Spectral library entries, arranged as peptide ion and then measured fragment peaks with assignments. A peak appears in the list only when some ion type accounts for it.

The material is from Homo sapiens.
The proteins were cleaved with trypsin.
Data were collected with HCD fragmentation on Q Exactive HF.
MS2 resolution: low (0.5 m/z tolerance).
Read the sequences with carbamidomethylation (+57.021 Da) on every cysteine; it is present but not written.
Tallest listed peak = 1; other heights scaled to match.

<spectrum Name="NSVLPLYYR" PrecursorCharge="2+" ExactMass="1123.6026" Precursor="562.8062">
<peak_mz>711.42 824.48 301.14 923.56 283.12 202.09 175.12 356.21 174.11 614.37 694.30 712.44 501.20 273.09 157.07 825.43 136.07 484.22 338.24 924.42 807.47</peak_mz>
<RelativeIntensity>1.00 0.47 0.26 0.20 0.20 0.19 0.14 0.12 0.12 0.09 0.09 0.09 0.08 0.06 0.06 0.06 0.06 0.05 0.04 0.04 0.03</RelativeIntensity>
<ann>"y5" "y6" "b3" "y7" "b3-18" "b2" "y1" "y5^2" "a2" "y4" "y5-17" "y5 isotope" "y3" "a3" "y1-18" "y6 isotope" "imm. Y" "y3-17" "y2" "y7 isotope" "y6-17"</ann>
</spectrum>
ID confidence: firm